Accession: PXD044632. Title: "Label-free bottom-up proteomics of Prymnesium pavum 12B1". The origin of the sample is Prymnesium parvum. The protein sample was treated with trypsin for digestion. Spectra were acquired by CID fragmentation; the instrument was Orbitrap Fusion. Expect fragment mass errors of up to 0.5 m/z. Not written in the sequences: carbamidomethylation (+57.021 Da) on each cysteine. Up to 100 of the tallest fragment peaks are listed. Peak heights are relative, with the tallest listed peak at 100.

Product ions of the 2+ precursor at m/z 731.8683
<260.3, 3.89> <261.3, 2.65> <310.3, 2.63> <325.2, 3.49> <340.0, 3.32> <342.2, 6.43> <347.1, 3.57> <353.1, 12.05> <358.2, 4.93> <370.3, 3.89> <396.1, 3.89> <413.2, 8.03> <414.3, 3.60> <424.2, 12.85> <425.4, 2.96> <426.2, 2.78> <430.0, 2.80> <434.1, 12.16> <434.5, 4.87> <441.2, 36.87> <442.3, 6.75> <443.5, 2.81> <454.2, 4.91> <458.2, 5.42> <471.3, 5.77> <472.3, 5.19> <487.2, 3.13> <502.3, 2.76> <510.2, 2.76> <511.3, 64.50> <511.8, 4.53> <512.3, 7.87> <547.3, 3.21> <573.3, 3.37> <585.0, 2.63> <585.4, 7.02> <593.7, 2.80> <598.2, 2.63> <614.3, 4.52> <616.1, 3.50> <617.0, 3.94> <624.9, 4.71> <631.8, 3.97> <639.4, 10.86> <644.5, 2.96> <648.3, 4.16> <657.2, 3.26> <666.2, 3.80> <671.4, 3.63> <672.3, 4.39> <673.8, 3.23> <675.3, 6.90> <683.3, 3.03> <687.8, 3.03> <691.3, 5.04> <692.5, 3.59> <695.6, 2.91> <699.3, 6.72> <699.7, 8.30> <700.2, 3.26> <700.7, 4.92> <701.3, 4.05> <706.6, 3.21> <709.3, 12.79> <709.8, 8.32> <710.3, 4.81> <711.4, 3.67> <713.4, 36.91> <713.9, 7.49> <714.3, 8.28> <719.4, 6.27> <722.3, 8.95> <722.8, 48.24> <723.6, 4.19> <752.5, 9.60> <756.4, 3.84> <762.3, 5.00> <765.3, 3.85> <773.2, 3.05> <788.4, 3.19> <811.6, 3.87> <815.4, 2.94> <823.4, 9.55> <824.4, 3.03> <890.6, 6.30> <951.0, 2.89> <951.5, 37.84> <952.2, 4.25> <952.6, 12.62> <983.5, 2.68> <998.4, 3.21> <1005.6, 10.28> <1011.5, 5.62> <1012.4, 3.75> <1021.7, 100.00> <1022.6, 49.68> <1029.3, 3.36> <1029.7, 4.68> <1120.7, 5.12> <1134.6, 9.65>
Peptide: LSQEDQNTISSLK
Estimated confidence: very strong
Modified residues: none; Calculated monoisotopic mass: 1461.7311 Da; Precursor mass error: -6.2 ppm; Share of listed intensity explained: 20%; Precursor neutral mass: 1461.722 Da
Identified fragments:
ion	m/z
y2	260.3
y3	347.1
y4	434.1
b4-NH3	441.2
b4-NH3+i	442.3
b4	458.2
y5	547.3
b5	573.3
b6-H2O	683.3
b6	701.3
p-H2O(2+)	722.8
b7	815.4
y8	890.6
y9	1005.6
b9-H2O	1011.5
y10	1134.6